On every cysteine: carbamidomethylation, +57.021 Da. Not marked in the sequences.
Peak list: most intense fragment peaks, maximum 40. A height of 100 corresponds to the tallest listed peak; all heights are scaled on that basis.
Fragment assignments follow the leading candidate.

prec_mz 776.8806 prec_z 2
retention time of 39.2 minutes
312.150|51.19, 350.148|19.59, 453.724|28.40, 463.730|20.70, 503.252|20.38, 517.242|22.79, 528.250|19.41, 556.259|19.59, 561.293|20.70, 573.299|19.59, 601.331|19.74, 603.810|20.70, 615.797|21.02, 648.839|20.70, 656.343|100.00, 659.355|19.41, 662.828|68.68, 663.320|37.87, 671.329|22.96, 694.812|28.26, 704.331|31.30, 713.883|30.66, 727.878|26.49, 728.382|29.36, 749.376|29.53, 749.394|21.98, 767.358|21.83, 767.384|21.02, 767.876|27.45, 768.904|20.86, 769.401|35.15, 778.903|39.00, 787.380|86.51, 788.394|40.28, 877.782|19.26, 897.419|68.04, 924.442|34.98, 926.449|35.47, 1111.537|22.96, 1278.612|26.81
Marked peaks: {"y5": 656.34, "y6 +M": 787.38, "y7 +H": 924.44, "y10^2+ +TLW": 662.83, "b7": 897.42, "b3-H2O": 312.15, "prec-H2O^2+": 767.88}
Best candidate: LDTLWHMPHFQK
Conf.: 0.90
Modifications: none
Chemical formula: C73H105N19O17S
Share of listed intensity explained: 34%
Bond coverage: 4 of 11
Order not shown by the fragments: L1-D2, T3-W5, P8-K12

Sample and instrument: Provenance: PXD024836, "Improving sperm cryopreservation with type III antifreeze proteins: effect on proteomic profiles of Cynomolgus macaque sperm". Sample details: organism: Macaca fascicularis; material: sperm. enzyme=trypsin. The spectra were recorded on timsTOF Pro.